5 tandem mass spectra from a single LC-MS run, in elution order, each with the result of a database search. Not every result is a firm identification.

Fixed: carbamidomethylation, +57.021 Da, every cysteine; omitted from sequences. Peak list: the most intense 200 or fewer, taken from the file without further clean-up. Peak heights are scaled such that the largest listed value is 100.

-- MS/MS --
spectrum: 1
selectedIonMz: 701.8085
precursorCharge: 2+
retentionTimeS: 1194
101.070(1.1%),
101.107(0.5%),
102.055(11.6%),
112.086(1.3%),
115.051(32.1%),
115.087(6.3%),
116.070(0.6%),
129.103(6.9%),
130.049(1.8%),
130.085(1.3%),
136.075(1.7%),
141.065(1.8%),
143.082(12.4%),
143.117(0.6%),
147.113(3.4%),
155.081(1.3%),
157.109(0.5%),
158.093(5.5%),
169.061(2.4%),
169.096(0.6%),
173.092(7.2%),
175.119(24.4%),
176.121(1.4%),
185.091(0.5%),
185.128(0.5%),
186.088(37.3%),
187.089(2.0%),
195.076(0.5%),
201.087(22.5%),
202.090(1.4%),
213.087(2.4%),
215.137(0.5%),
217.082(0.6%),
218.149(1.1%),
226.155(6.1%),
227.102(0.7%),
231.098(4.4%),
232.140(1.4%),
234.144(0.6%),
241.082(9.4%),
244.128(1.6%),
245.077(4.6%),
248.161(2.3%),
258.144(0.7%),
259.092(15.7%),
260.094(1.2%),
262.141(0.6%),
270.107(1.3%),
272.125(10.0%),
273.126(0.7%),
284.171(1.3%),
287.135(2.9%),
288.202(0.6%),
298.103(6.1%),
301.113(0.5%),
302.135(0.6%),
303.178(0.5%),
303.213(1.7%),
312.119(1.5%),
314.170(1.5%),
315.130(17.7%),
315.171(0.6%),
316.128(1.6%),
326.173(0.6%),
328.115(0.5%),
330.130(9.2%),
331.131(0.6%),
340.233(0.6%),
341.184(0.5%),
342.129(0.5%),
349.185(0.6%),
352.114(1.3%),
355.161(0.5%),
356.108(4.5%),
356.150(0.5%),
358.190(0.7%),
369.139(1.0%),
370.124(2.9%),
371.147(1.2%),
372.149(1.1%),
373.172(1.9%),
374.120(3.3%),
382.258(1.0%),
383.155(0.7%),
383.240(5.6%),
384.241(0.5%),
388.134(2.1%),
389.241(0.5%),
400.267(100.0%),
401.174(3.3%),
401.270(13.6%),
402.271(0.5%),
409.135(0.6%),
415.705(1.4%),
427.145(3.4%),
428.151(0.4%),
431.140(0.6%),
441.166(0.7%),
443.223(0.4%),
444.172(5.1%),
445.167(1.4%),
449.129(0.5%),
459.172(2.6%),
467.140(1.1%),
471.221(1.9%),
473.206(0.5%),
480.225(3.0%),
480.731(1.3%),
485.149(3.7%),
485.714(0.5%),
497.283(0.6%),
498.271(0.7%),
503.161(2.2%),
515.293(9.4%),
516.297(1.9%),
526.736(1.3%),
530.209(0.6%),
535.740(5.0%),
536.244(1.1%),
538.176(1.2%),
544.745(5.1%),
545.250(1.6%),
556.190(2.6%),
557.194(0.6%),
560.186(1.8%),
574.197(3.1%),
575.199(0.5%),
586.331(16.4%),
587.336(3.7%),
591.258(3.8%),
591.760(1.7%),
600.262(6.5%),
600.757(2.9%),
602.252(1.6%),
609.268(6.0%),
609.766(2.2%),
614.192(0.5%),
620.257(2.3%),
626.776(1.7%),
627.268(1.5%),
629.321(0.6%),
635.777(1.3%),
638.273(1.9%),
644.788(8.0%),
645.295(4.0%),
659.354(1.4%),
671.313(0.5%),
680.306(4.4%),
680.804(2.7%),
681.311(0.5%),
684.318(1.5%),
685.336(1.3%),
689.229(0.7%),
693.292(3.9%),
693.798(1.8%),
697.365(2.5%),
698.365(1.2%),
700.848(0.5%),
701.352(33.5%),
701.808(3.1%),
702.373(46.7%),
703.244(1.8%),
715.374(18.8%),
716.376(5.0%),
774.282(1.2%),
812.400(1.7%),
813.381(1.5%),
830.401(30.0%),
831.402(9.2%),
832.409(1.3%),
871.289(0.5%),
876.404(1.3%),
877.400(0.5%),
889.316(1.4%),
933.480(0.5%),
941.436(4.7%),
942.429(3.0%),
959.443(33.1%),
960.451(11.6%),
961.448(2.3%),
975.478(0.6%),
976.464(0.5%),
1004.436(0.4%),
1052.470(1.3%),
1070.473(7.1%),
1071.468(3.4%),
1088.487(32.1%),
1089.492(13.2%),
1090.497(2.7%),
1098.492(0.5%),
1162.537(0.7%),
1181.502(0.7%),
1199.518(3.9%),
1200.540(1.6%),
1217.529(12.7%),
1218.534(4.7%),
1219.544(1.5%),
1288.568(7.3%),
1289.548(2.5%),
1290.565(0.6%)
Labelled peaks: 175.119 [y1 +R], 303.213 [y2 +K], 400.267 [y3 +P], 515.293 [y4 +D], 586.331 [y5 +A], 715.374 [y6 +E], 358.190 [y6^2+], 830.401 [y7 +D], 415.705 [y7^2+], 959.443 [y8 +E], 480.225 [y8^2+], 1088.487 [y9 +E], 544.745 [y9^2+], 1217.529 [y10 +E], 609.268 [y10^2+], 1288.568 [y11 +A], 644.788 [y11^2+], 115.051 [b1 +(+43.01)-A], 186.088 [b2 +A], 315.130 [b3 +E], 444.172 [b4 +E], 157.109 [y1-18], 382.258 [y3-18], 383.240 [y3-17], 497.283 [y4-18], 498.271 [y4-17], 697.365 [y6-18], 349.185 [y6-18^2+], 813.381 [y7-17], 941.436 [y8-18], 471.221 [y8-18^2+], 1070.473 [y9-18], 535.740 [y9-18^2+], 1199.518 [y10-18], 600.262 [y10-18^2+], 635.777 [y11-18^2+], 158.093 [a2], 287.135 [a3], 693.292 [precursor-17^2+], 701.808 [precursor^2+], 173.092 [int(AE-28)], 185.091 [int(DP-28)], 201.087 [int(AE)], 213.087 [int(DP)], 217.082 [int(ED-28)], 226.155 [int(PK)], 231.098 [int(EE-28)], 241.082 [int(EE-18)], 245.077 [int(ED)], 259.092 [int(EE)], 312.119 [int(AEE-18)], 330.130 [int(AEE)], 341.184 [int(DPK)], 356.108 [int(EED-18)], 370.124 [int(EEE-18)], 374.120 [int(EED)], 388.134 [int(EEE)], 431.140 [int(DEAD)], 459.172 [int(AEEE)], 503.161 [int(EEED)], 101.107 [Imm-K], 102.055 [Imm-E], 112.086 [Imm-R-17], 176.121 [y1 isotope], 187.089 [b2 isotope], 202.090 [int(AE) isotope], 260.094 [int(EE) isotope], 331.131 [int(AEE) isotope], 384.241 [y3-17 isotope], 401.270 [y3 isotope], 402.271 [y3 2nd isotope], 480.731 [y8^2+ isotope], 516.297 [y4 isotope], 536.244 [y9-18^2+ isotope], 545.250 [y9^2+ isotope], 587.336 [y5 isotope], 609.766 [y10^2+ isotope], 645.295 [y11^2+ isotope], 693.798 [precursor-17^2+ isotope], 698.365 [y6-18 isotope], 716.376 [y6 isotope], 831.402 [y7 isotope], 832.409 [y7 2nd isotope], 960.451 [y8 isotope], 961.448 [y8 2nd isotope], 1071.468 [y9-18 isotope], 1089.492 [y9 isotope], 1090.497 [y9 2nd isotope], 1218.534 [y10 isotope], 1219.544 [y10 2nd isotope]
Match: (+43.01)-AAEEEDEADPKR 0.99

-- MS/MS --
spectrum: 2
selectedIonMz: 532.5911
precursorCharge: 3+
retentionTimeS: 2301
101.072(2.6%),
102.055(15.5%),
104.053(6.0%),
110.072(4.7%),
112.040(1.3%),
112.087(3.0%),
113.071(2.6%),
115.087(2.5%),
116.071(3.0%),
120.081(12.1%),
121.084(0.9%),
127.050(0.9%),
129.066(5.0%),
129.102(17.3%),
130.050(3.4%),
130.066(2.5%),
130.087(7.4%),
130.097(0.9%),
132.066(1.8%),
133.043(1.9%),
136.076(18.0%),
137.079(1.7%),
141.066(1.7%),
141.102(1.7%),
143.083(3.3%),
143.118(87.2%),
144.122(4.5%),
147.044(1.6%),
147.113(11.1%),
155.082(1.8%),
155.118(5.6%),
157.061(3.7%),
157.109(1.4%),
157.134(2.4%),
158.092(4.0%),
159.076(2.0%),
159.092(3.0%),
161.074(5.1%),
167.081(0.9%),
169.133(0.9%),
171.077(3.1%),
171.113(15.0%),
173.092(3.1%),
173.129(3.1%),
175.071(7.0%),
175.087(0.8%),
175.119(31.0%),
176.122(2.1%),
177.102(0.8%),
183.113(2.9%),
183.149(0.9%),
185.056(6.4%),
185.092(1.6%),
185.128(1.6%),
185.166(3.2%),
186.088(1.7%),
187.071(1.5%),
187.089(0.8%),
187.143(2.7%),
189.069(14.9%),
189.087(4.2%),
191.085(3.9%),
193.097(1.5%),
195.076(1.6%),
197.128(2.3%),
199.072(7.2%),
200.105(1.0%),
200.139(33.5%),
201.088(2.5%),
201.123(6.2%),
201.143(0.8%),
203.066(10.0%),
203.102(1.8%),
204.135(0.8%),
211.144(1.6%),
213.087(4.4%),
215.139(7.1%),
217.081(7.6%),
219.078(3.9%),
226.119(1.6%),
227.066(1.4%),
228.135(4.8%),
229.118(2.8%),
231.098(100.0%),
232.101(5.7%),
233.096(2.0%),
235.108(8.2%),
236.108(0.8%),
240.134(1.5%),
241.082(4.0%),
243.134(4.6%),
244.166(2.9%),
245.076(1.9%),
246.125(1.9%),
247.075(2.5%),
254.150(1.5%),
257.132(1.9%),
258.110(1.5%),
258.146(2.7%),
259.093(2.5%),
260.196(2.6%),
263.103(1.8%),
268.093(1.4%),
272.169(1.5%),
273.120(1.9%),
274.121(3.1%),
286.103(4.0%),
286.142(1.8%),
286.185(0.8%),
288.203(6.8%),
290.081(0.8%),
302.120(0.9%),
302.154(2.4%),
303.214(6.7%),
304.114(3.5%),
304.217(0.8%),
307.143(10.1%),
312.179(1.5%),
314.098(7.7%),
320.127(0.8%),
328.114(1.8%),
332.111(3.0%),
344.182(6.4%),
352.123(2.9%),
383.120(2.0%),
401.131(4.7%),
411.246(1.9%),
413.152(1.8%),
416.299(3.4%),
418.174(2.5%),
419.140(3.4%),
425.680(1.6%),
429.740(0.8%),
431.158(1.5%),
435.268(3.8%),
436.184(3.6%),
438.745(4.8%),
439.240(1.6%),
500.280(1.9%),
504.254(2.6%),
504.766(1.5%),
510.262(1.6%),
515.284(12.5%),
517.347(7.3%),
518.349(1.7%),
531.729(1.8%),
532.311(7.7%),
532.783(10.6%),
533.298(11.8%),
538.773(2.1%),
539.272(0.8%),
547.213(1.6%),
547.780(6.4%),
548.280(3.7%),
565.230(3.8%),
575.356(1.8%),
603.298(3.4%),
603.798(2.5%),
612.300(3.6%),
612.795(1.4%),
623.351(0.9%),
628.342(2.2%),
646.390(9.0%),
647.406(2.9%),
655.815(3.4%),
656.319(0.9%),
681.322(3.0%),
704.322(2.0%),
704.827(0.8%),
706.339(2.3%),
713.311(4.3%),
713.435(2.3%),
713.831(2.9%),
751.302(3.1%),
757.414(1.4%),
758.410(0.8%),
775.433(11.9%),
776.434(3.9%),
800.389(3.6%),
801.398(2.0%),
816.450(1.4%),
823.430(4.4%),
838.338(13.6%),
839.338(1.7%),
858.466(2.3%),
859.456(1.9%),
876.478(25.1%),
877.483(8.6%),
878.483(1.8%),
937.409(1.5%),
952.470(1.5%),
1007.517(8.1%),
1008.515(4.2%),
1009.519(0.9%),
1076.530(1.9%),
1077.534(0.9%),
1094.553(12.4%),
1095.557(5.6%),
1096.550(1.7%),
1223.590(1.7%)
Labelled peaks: 175.119 [y1 +R], 303.214 [y2 +K], 416.299 [y3 +L], 517.347 [y4 +T], 646.390 [y5 +E], 775.433 [y6 +E], 876.478 [y7 +T], 438.745 [y7^2+], 1007.517 [y8 +M], 1094.553 [y9 +S], 547.780 [y9^2+], 1223.590 [y10 +E], 612.300 [y10^2+], 655.815 [y11^2+ +S], 171.113 [b2 +GL], 286.142 [b3 +N(+0.98)], 157.109 [y1-18], 158.092 [y1-17], 286.185 [y2-17], 200.139 [y3-17^2+], 757.414 [y6-18], 858.466 [y7-18], 859.456 [y7-17], 429.740 [y7-18^2+], 1076.530 [y9-18], 538.773 [y9-18^2+], 603.298 [y10-18^2+], 704.322 [y12-18^2+], 143.118 [a2], 258.146 [a3], 286.103 [int(SES-18)], 302.120 [int(SMT-18)], 304.114 [int(SES)], 314.098 [int(N(+0.98)SE-18)], 320.127 [int(SMT)], 332.111 [int(N(+0.98)SE)], 344.182 [int(ETL)], 419.140 [int(N(+0.98)SES)], 102.055 [Imm-E], 104.053 [Imm-M], 112.087 [Imm-R-17], 144.122 [a2 isotope], 176.122 [y1 isotope], 304.217 [y2 isotope], 518.349 [y4 isotope], 539.272 [y9-18^2+ isotope], 548.280 [y9^2+ isotope], 603.798 [y10-18^2+ isotope], 656.319 [y11^2+ isotope], 704.827 [y12-18^2+ isotope], 758.410 [y6-18 isotope], 776.434 [y6 isotope], 877.483 [y7 isotope], 878.483 [y7 2nd isotope], 1008.515 [y8 isotope], 1009.519 [y8 2nd isotope], 1077.534 [y9-18 isotope], 1095.557 [y9 isotope], 1096.550 [y9 2nd isotope]
Match: GLN(+0.98)SESMTEETLKR 0.98

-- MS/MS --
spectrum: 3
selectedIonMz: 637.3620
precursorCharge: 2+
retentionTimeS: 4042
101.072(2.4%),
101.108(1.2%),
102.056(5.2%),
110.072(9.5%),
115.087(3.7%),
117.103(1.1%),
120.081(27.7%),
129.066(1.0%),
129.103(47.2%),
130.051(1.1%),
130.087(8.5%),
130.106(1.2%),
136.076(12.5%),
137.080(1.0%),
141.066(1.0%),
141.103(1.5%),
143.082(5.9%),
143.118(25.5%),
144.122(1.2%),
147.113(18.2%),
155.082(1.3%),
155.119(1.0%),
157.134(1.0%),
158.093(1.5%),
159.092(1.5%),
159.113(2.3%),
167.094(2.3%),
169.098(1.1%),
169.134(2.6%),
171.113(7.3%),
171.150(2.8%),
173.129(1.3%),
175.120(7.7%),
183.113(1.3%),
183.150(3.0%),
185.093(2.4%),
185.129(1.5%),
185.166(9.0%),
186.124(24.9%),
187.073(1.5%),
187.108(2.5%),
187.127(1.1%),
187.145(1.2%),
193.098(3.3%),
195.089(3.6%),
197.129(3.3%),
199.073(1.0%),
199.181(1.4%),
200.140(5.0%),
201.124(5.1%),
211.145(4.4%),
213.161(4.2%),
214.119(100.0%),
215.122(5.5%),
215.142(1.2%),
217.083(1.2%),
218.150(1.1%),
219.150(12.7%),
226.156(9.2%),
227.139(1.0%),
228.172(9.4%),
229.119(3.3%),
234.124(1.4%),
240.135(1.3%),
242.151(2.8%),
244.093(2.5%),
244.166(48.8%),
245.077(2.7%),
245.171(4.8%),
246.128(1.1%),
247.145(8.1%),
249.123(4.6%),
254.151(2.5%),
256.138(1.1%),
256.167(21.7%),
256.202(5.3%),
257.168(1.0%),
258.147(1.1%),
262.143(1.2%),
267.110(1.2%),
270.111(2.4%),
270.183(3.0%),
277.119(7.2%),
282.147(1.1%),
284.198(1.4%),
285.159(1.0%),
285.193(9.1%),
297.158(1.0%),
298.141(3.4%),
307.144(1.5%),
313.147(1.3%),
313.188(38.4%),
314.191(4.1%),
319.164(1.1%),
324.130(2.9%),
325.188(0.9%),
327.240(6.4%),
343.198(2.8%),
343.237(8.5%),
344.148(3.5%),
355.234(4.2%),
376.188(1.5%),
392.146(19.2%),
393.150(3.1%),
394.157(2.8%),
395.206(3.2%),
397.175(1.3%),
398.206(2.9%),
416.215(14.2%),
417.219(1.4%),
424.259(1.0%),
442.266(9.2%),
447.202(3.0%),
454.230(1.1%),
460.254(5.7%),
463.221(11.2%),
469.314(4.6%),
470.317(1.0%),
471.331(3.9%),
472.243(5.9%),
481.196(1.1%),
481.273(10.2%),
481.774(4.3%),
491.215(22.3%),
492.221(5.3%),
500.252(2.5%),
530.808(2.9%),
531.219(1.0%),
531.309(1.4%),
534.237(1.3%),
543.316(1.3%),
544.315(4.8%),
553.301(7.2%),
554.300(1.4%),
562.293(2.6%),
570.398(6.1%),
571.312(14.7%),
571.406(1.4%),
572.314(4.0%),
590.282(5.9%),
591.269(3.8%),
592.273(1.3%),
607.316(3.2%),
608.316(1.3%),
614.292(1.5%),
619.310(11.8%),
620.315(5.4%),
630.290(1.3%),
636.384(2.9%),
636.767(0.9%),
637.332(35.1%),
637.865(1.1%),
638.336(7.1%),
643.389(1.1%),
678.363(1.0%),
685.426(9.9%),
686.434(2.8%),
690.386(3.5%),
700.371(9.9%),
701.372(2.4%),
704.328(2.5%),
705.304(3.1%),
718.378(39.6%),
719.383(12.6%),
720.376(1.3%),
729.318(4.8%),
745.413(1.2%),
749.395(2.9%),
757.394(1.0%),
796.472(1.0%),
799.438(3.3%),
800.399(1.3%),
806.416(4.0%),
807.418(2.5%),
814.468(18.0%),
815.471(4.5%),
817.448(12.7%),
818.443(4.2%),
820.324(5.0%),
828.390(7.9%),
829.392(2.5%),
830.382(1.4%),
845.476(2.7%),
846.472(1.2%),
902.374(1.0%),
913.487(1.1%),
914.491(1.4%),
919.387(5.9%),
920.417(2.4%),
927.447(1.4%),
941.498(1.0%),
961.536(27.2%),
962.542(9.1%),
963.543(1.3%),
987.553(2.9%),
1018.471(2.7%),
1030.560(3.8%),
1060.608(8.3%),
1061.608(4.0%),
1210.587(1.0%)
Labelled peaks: 147.113 [y1 +K], 244.166 [y2 +P], 343.237 [y3 +V], 471.331 [y4 +K], 570.398 [y5 +V], 685.426 [y6 +D], 814.468 [y7 +E], 961.536 [y8 +F], 481.273 [y8^2+], 1060.608 [y9 +V], 530.808 [y9^2+], 214.119 [b2 +(+43.01)-GI], 313.188 [b3 +V], 460.254 [b4 +F], 704.328 [b6 +ED], 1030.560 [b9 +VKV], 129.103 [y1-18], 130.087 [y1-17], 226.156 [y2-18], 227.139 [y2-17], 913.487 [b8-18], 186.124 [a2], 285.193 [a3], 169.134 [int(VP-28)], 185.166 [int(IV-28)], 197.129 [int(VP)], 213.161 [int(IV)], 217.083 [int(ED-28)], 219.150 [int(VF-28)], 228.172 [int(VK)], 245.077 [int(ED)], 247.145 [int(VF)], 249.123 [int(FE-28)], 277.119 [int(FE)], 327.240 [int(VKV)], 343.198 [int(DVK)], 344.148 [int(EDV)], 376.188 [int(VFE)], 392.146 [int(FED)], 442.266 [int(DVKV)], 472.243 [int(EDVK)], 491.215 [int(VFED)], 101.108 [Imm-K], 102.056 [Imm-E], 120.081 [Imm-F], 130.106 [y1-18 isotope], 187.127 [a2 isotope], 215.122 [b2 isotope], 245.171 [y2 isotope], 314.191 [b3 isotope], 393.150 [int(FED) isotope], 481.774 [y8^2+ isotope], 492.221 [int(VFED) isotope], 531.309 [y9^2+ isotope], 571.406 [y5 isotope], 686.434 [y6 isotope], 815.471 [y7 isotope], 962.542 [y8 isotope], 963.543 [y8 2nd isotope], 1061.608 [y9 isotope]
Match: (+43.01)-GIVFEDVKVPK 0.99

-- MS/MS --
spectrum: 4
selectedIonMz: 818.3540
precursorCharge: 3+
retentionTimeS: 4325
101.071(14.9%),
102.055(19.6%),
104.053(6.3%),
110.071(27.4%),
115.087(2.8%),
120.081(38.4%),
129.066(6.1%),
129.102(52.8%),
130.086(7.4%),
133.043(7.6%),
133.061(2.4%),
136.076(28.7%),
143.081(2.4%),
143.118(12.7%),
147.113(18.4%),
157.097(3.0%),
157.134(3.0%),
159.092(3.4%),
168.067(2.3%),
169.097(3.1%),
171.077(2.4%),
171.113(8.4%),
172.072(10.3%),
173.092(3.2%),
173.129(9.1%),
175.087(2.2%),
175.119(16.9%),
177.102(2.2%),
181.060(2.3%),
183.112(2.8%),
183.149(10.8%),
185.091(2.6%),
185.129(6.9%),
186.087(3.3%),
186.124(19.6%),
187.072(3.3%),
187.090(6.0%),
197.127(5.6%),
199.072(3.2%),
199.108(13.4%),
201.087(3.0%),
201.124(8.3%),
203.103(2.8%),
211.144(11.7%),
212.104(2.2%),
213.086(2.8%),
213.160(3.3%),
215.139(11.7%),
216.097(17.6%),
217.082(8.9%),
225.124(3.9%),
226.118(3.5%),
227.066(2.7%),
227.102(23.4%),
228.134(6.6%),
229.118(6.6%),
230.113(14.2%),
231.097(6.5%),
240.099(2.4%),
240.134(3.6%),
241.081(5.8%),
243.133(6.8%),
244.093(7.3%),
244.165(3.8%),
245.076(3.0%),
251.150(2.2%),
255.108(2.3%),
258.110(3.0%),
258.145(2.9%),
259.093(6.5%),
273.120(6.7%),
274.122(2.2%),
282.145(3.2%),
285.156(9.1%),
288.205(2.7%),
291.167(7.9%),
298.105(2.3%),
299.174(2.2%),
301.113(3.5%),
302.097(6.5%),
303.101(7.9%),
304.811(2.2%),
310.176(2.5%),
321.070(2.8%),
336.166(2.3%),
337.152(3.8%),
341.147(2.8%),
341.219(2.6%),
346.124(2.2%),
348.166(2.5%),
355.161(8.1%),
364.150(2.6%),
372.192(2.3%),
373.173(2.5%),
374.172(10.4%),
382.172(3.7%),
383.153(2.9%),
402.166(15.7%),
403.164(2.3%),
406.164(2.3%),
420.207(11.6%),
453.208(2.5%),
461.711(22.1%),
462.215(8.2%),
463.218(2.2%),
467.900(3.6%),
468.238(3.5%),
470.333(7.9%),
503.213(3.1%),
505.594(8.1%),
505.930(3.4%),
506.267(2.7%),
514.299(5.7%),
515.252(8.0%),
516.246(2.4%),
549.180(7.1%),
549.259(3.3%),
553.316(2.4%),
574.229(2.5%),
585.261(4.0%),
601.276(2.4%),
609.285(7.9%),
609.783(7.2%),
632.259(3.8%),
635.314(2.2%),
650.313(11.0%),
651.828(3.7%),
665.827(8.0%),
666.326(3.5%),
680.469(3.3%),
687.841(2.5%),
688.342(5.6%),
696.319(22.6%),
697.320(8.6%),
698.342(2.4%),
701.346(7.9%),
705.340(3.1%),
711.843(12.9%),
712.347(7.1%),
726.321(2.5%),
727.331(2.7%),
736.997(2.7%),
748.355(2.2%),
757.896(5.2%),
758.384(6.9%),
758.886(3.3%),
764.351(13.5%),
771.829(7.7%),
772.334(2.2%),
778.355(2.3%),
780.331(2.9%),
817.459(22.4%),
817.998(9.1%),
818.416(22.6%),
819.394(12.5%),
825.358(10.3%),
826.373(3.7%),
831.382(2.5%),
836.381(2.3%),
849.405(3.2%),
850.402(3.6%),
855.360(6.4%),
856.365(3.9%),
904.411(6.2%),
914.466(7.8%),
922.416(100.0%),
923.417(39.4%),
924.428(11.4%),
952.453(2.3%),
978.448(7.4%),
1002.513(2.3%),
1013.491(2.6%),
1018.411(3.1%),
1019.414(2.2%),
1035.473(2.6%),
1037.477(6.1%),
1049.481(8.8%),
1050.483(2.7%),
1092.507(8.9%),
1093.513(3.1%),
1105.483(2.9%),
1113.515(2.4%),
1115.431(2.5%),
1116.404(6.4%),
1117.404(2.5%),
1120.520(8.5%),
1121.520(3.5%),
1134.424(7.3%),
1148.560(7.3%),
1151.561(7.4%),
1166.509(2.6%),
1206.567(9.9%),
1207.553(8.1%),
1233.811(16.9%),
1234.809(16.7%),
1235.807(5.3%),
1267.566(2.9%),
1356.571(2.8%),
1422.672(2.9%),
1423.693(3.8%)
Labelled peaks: 147.113 [y1 +K], 291.167 [y3 +GS], 420.207 [y4 +E], 549.259 [y5 +E], 696.319 [y6 +F], 825.358 [y7 +E], 922.416 [y8 +P], 461.711 [y8^2+], 1092.507 [y10 +GL], 1206.567 [y11 +N], 1105.483 [y20^2+], 244.093 [b2 +EN], 301.113 [b3 +G], 1134.424 [b10], 129.102 [y1-18], 130.086 [y1-17], 904.411 [y8-18], 227.066 [b2-17], 382.172 [b4-18], 383.153 [b4-17], 1116.404 [b10-18], 102.055 [a1], 216.097 [a2], 273.120 [a3], 285.156 [int(GIN)], 302.097 [int(DQ(+0.98)G)], 374.172 [int(PEF)], 406.164 [int(EFE)], 503.213 [int(PEFE)], 549.180 [int(CCLD)], 632.259 [int(PEFEE)], 120.081 [Imm-F], 133.043 [Imm-C(cam)], 274.122 [a3 isotope], 462.215 [y8^2+ isotope], 697.320 [y6 isotope], 923.417 [y8 isotope], 924.428 [y8 2nd isotope], 1093.513 [y10 isotope], 1117.404 [b10-18 isotope]
Match: ENGVCCLDQ(+0.98)GINGLPEFEEGSK 0.45; or ENGVCCLDQGIN(+0.98)GLPEFEEGSK 0.40
The peaks do not settle the modification site.

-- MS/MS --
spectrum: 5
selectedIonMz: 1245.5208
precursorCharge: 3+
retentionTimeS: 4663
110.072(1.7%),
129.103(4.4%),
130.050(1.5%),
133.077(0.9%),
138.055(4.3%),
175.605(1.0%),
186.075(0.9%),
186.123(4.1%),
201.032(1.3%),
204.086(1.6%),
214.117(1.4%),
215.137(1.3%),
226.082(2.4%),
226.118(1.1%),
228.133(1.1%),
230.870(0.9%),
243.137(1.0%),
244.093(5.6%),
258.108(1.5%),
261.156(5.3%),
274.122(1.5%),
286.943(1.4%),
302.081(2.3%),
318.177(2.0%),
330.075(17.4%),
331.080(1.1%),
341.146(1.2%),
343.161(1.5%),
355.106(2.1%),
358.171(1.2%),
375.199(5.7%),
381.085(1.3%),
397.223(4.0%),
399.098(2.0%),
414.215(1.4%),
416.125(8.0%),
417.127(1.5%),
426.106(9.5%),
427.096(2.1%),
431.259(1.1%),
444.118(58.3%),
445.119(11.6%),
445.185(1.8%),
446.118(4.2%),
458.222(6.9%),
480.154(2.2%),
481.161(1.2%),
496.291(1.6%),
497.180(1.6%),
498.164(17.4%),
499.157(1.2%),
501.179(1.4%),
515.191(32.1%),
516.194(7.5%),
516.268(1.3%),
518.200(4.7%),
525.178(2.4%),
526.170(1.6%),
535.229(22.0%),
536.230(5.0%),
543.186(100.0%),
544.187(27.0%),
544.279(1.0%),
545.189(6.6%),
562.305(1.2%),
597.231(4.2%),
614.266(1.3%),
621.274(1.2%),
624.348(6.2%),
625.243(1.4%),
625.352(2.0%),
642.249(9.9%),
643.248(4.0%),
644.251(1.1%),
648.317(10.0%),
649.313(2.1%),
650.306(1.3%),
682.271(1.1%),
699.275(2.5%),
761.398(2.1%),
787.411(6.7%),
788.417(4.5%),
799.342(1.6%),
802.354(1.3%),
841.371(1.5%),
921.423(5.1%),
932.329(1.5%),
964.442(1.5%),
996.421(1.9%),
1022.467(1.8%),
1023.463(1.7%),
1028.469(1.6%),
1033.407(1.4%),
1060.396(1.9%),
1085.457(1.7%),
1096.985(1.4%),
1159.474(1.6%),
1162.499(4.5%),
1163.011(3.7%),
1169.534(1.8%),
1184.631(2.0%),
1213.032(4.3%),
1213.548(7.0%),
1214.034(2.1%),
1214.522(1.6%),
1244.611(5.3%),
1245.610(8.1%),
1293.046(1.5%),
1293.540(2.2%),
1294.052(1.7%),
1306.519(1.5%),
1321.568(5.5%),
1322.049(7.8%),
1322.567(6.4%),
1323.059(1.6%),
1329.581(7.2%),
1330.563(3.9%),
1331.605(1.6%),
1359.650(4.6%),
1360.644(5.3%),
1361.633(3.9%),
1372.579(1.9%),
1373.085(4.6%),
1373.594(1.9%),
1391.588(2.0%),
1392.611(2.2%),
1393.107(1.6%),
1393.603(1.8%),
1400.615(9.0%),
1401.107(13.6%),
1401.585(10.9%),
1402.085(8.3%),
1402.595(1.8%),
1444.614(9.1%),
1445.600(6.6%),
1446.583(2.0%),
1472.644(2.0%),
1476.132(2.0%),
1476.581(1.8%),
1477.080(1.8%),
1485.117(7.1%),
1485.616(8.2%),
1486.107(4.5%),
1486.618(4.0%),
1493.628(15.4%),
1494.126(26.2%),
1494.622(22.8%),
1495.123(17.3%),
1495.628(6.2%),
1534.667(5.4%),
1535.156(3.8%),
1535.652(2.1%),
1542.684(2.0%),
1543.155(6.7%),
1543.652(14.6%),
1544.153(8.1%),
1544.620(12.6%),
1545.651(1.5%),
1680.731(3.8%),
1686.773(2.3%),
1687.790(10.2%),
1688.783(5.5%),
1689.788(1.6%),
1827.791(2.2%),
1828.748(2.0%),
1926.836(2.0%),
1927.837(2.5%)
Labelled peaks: 261.156 [y2 +NK], 375.199 [y3 +N], 535.229 [y4 +C], 648.317 [y5 +I], 761.398 [y6 +I], 921.423 [y7 +C], 1022.467 [y8 +T], 1169.534 [y9 +F], 1329.581 [y10 +C], 1444.614 [y11 +D], 1543.652 [y12 +V], 1680.731 [y13 +H], 1827.791 [y14 +F], 1926.836 [y15 +V], 129.103 [y1-18], 358.171 [y3-17], 518.200 [y4-17], 110.072 [Imm-H], 536.230 [y4 isotope], 1023.463 [y8 isotope], 1927.837 [y15 isotope]
Match: (+42.01)-CGENVVGEGTGCTAMDQVFHVDCFTCIICNNK 0.90

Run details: The sample derives from Homo sapiens. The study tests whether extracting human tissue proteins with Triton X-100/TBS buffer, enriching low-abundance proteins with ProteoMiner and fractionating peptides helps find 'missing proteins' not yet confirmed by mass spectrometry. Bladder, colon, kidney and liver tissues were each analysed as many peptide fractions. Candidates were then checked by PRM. Conditions of this sample: material: liver tissue; method: LC-MS/MS, Q Exactive HF. Peptides were produced with trypsin as the protease. MS2 fragmentation method: HCD.